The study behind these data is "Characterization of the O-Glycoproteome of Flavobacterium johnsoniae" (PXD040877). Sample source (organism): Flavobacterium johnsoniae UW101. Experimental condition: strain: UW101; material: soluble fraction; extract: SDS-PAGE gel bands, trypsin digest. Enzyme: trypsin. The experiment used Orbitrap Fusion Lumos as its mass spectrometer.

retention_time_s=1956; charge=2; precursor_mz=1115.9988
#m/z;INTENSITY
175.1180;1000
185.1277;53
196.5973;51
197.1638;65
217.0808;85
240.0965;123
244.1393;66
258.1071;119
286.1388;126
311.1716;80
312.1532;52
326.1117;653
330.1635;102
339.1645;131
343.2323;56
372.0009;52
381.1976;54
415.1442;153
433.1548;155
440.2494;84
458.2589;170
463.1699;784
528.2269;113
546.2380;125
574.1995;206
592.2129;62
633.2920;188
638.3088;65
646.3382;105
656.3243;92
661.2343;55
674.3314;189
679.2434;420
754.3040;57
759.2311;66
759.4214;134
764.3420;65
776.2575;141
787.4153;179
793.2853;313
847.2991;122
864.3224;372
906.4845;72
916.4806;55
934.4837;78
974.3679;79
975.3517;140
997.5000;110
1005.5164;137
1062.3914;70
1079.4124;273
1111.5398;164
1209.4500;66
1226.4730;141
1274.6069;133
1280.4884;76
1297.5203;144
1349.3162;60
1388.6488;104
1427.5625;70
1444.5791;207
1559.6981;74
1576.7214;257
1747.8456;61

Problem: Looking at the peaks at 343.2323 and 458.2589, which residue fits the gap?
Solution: The match is aspartate (D): gap 115.0266, residue mass 115.0269.

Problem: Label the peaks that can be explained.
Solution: 175.1180: y1 | 326.1117: y2 | 463.1699: y3 | 592.2129: y4 | 679.2434: y5 | 793.2853: y6 | 864.3224: y7 | 1079.4124: y9 | 1226.4730: y10 | 1297.5203: y11 | 1444.5791: y12 | 343.2323: b3 | 458.2589: b4 | 674.3314: b6 | 787.4153: b7 | 934.4837: b8 | 1005.5164: b9 | 574.1995: y4-H2O | 661.2343: y5-H2O | 776.2575: y6-NH3 | 847.2991: y7-NH3 | 974.3679: y8-H2O | 975.3517: y8-NH3 | 1062.3914: y9-NH3 | 1209.4500: y10-NH3 | 1280.4884: y11-NH3 | 1427.5625: y12-NH3 | 440.2494: b4-H2O | 656.3243: b6-H2O | 916.4806: b8-H2O | 646.3382: a6 | 759.4214: a7 | 906.4845: a8 | 217.0808: TD internal | 312.1532: LTD-H2O internal | 330.1635: LTD internal | 433.1548: TDSE internal

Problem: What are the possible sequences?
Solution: KLTDSEIFAFSQANSEHC(triox)R
Confidence: 90%